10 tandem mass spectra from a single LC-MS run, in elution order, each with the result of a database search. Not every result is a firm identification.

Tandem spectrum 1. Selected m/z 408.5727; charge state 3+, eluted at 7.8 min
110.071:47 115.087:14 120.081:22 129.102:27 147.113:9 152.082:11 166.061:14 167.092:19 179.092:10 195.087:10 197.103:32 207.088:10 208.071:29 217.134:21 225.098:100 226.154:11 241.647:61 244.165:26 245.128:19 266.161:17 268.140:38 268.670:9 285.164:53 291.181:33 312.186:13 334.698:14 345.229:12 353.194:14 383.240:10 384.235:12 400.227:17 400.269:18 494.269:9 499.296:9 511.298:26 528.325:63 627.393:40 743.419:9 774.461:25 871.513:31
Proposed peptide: SHKPFVQRPK [confident, 99%]
Modifications: none | Cleavage: one end was not made by the enzyme
Explained peaks:
| m/z | ion |
|---|---|
| 147.113 | y(1)+ |
| 244.165 | y(2)+ |
| 400.269 | y(3)+ |
| 528.325 | y(4)+ |
| 627.393 | y(5)+ |
| 774.461 | y(6)+ |
| 871.513 | y(7)+ |
| 225.098 | b(2)+ |
| 353.194 | b(3)+ |
| 129.102 | y(1)-H2O+ |
| 226.154 | y(2)-H2O+ |
| 383.240 | y(3)-NH3+ |
| 511.298 | y(4)-NH3+ |
| 207.088 | b(2)-H2O+ |
| 197.103 | a(2)+ |
| 217.134 | PF-CO internal |
| 245.128 | PF internal |
| 266.161 | HK internal |
| 285.164 | QR internal |
| 384.235 | VQR internal |
| 110.071 | immonium H |
| 120.081 | immonium F |

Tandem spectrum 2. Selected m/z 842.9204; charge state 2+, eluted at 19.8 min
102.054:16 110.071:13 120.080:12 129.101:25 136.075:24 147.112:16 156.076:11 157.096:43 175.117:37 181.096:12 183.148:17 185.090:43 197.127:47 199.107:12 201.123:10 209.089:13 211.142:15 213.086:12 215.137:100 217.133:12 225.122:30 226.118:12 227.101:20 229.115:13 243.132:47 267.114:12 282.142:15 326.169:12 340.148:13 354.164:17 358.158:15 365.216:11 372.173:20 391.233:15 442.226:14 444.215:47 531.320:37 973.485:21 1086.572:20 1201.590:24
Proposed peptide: unknown

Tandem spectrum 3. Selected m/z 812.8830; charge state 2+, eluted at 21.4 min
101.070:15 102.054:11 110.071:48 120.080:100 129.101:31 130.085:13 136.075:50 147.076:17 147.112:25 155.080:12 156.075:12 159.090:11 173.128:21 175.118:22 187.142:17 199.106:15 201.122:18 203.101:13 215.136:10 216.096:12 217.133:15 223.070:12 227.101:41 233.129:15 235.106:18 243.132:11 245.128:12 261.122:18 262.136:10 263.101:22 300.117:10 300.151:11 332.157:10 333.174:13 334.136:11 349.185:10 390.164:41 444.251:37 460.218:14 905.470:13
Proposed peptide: FDNGQSAPFSQLADK [leaning, 80%]
Explained peaks:
| m/z | ion |
|---|---|
| 147.112 | y(1)+ |
| 262.136 | y(2)+ |
| 333.174 | y(3)+ |
| 905.470 | y(8)+ |
| 263.101 | b(2)+ |
| 129.101 | y(1)-H2O+ |
| 130.085 | y(1)-NH3+ |
| 235.106 | a(2)+ |
| 300.151 | LAD internal |
| 332.157 | PFS internal |
| 460.218 | PFSQ internal |
| 101.070 | immonium Q |
| 120.080 | immonium F |

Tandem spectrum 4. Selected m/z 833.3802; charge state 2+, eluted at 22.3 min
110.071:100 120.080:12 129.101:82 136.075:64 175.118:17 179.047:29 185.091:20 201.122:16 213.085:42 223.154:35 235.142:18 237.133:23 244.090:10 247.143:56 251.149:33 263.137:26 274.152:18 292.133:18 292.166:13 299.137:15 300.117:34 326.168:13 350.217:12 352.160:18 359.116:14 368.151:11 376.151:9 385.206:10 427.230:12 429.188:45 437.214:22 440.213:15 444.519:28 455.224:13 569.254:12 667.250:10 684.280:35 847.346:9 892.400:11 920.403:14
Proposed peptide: KYYPDLNEDVHIC(cam) [tentative, 60%]
Explained peaks:
| m/z | ion |
|---|---|
| 179.047 | y(1)+ |
| 292.133 | y(2)+ |
| 429.188 | y(3)+ |
| 292.166 | b(2)+ |
| 455.224 | b(3)+ |
| 274.152 | b(2)-H2O+ |
| 437.214 | b(3)-H2O+ |
| 427.230 | a(3)+ |
| 326.168 | PDL internal |
| 350.217 | VHI internal |
| 352.160 | DVH internal |
| 359.116 | NED internal |
| 440.213 | PDLN internal |
| 569.254 | PDLNE internal |
| 684.280 | PDLNED internal |
| 110.071 | immonium H |
| 136.075 | immonium Y |

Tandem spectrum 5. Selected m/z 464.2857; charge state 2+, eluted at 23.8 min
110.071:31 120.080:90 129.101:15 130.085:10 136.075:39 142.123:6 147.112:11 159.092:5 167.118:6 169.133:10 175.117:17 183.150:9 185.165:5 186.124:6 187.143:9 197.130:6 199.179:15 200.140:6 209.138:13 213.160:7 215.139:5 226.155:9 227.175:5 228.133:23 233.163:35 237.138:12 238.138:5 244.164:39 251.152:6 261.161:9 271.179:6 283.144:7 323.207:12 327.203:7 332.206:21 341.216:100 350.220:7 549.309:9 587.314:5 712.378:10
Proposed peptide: FLINVPPK [fairly confident, 90%]
Modifications: none | Cleavage: one end was not made by the enzyme
Explained peaks:
| m/z | ion |
|---|---|
| 147.112 | y(1)+ |
| 244.164 | y(2)+ |
| 341.216 | y(3)+ |
| 261.161 | b(2)+ |
| 129.101 | y(1)-H2O+ |
| 130.085 | y(1)-NH3+ |
| 226.155 | y(2)-H2O+ |
| 323.207 | y(3)-H2O+ |
| 233.163 | a(2)+ |
| 169.133 | VP-CO internal |
| 197.130 | VP internal |
| 199.179 | LI-CO internal |
| 200.140 | IN-CO internal |
| 227.175 | LI internal |
| 228.133 | IN internal |
| 327.203 | INV internal |
| 120.080 | immonium F |

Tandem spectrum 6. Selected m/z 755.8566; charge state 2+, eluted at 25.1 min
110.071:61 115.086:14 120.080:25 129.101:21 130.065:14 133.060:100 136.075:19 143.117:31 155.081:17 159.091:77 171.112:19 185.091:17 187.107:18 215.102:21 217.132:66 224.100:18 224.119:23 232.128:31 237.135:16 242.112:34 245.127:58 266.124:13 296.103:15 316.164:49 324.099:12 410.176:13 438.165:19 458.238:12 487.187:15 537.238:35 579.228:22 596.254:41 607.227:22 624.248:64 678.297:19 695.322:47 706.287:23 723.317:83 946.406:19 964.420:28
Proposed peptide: WGDQHVPGSPFAVN [fairly confident, 90%]
Modifications: none | Cleavage: one end was not made by the enzyme
Explained peaks:
| m/z | ion |
|---|---|
| 133.060 | y(1)+ |
| 232.128 | y(2)+ |
| 487.187 | b(4)+ |
| 624.248 | b(5)+ |
| 723.317 | b(6)+ |
| 964.420 | b(9)+ |
| 215.102 | y(2)-NH3+ |
| 607.227 | b(5)-NH3+ |
| 706.287 | b(6)-NH3+ |
| 946.406 | b(9)-H2O+ |
| 596.254 | a(5)+ |
| 695.322 | a(6)+ |
| 143.117 | AV-CO internal |
| 155.081 | PG internal |
| 171.112 | AV internal |
| 185.091 | SP internal |
| 217.132 | PF-CO internal |
| 224.100 | PGS-H2O internal |
| 237.135 | HV internal |
| 242.112 | PGS internal |
| 245.127 | PF internal |
| 266.124 | QH internal |
| 316.164 | PFA internal |
| 110.071 | immonium H |
| 120.080 | immonium F |
| 159.091 | immonium W |

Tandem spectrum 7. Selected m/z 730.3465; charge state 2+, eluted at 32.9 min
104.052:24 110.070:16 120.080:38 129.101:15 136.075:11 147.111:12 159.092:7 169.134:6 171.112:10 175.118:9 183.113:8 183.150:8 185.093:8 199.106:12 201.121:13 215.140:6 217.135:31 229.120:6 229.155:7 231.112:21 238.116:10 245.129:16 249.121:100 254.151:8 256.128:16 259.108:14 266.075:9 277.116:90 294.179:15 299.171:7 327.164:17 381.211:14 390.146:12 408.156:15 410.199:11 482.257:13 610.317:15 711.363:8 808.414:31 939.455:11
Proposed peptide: EFMIMPTGATSFK [confident, 99%]
Modifications: none | Cleavage: one end was not made by the enzyme
Explained peaks:
| m/z | ion |
|---|---|
| 147.111 | y(1)+ |
| 294.179 | y(2)+ |
| 381.211 | y(3)+ |
| 482.257 | y(4)+ |
| 610.317 | y(6)+ |
| 711.363 | y(7)+ |
| 808.414 | y(8)+ |
| 939.455 | y(9)+ |
| 277.116 | b(2)+ |
| 408.156 | b(3)+ |
| 129.101 | y(1)-H2O+ |
| 259.108 | b(2)-H2O+ |
| 390.146 | b(3)-H2O+ |
| 249.121 | a(2)+ |
| 171.112 | PT-CO internal |
| 199.106 | PT internal |
| 217.135 | MI-CO internal |
| 238.116 | PTG-H2O internal |
| 245.129 | MI internal |
| 256.128 | PTG internal |
| 327.164 | PTGA internal |
| 104.052 | immonium M |
| 120.080 | immonium F |

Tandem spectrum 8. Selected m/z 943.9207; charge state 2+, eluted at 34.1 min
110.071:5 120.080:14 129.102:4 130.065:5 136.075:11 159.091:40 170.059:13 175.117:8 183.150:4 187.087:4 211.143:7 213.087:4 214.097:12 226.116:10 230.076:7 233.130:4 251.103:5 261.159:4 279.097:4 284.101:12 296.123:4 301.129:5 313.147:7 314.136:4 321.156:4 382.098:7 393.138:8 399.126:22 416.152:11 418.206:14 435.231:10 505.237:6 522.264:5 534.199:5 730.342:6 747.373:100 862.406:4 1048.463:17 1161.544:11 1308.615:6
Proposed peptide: WNDYFLGEDPQSPYR [confident, 99%]
Modifications: none | Cleavage: one end was not made by the enzyme
Explained peaks:
| m/z | ion |
|---|---|
| 175.117 | y(1)+ |
| 435.231 | y(3)+ |
| 522.264 | y(4)+ |
| 747.373 | y(6)+ |
| 862.406 | y(7)+ |
| 1048.463 | y(9)+ |
| 1161.544 | y(10)+ |
| 1308.615 | y(11)+ |
| 301.129 | b(2)+ |
| 416.152 | b(3)+ |
| 321.156 | y(2)-NH3+ |
| 418.206 | y(3)-NH3+ |
| 505.237 | y(4)-NH3+ |
| 730.342 | y(6)-NH3+ |
| 284.101 | b(2)-NH3+ |
| 399.126 | b(3)-NH3+ |
| 213.087 | DP internal |
| 226.116 | PQ internal |
| 230.076 | ND internal |
| 251.103 | DY-CO internal |
| 261.159 | FL internal |
| 279.097 | DY internal |
| 313.147 | PQS internal |
| 393.138 | NDY internal |
| 120.080 | immonium F |
| 136.075 | immonium Y |
| 159.091 | immonium W |

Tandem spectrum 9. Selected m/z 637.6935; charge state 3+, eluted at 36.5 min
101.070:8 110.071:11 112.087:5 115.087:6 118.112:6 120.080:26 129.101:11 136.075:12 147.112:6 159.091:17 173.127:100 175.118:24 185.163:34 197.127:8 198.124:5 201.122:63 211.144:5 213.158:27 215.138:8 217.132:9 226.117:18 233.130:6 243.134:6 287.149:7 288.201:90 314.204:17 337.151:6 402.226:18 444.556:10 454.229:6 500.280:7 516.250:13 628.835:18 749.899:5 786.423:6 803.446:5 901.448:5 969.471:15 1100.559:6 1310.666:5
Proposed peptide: TVLVIEPQIDFRPDLR [confident, 99%]
Modifications: none | Cleavage: one end was not made by the enzyme
Explained peaks:
| m/z | ion |
|---|---|
| 175.118 | y(1)+ |
| 288.201 | y(2)+ |
| 500.280 | y(4)+ |
| 803.446 | y(6)+ |
| 402.226 | y(6)++ |
| 628.835 | y(10)++ |
| 749.899 | y(12)++ |
| 201.122 | b(2)+ |
| 314.204 | b(3)+ |
| 786.423 | y(6)-NH3+ |
| 901.448 | y(7)-NH3+ |
| 173.127 | a(2)+ |
| 185.163 | VL-CO internal |
| 198.124 | PQ-CO internal |
| 213.158 | VL internal |
| 215.138 | IE-CO internal |
| 226.117 | PQ internal |
| 243.134 | IE internal |
| 454.229 | PQID internal |
| 516.250 | DFRP internal |
| 101.070 | immonium Q |
| 112.087 | immonium R-NH3 |
| 120.080 | immonium F |

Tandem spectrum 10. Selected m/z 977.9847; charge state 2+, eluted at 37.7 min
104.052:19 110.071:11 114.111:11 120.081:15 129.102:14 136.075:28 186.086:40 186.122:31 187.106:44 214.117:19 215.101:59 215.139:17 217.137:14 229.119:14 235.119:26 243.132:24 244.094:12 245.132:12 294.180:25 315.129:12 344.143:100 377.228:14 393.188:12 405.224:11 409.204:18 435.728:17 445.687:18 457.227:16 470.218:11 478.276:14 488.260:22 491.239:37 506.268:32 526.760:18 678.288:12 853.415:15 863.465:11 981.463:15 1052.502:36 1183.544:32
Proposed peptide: IGPHTPSYQAMLENANVL [fairly confident, 85%]
Modifications: none | Cleavage: one end was not made by the enzyme
Explained peaks:
| m/z | ion |
|---|---|
| 405.224 | b(4)+ |
| 506.268 | b(5)+ |
| 853.415 | b(8)+ |
| 981.463 | b(9)+ |
| 491.239 | b(9)++ |
| 1052.502 | b(10)+ |
| 526.760 | b(10)++ |
| 1183.544 | b(11)+ |
| 488.260 | b(5)-H2O+ |
| 377.228 | a(4)+ |
| 478.276 | a(5)+ |
| 315.129 | ENA internal |
| 393.188 | GPHT internal |
| 678.288 | PSYQAM internal |
| 104.052 | immonium M |
| 110.071 | immonium H |
| 136.075 | immonium Y |

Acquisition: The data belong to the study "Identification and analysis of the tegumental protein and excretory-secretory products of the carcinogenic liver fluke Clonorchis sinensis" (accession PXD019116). The study's record names Rattus norvegicus and Clonorchis sinensis. Conditions of this sample: time: adult stage. The sample was digested using trypsin. For these measurements the instrument was LTQ Orbitrap Elite.